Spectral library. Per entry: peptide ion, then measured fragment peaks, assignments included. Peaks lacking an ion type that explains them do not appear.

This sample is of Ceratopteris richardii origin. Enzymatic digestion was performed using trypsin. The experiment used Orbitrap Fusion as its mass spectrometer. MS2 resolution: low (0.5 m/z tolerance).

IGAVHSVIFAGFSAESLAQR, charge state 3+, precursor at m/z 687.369
303.31:205 <y2>
374.09:450 <y3>
487.22:434 <y4>
498.56:129 <b10^2>
504.80:140 <y9^2>
565.14:233 <b6>
574.30:602 <y5>
643.68:301 <b13^2>
679.45:132 <b14^2>
703.40:455 <y6>
704.50:243 <y6 iso1>
744.06:405 <b15^2>
774.36:352 <y7>
775.41:155 <y7 iso1>
778.59:298 <b16-H2O^2>
787.53:634 <b16^2>
835.06:753 <b17-H2O^2>
843.93:794 <b17^2>
861.52:423 <y8>
879.57:1000 <b18^2>
934.62:206 <b19-H2O^2>
943.65:619 <b19^2>
995.48:162 <b10>
1065.52:125 <y10>
Est. probability: 99%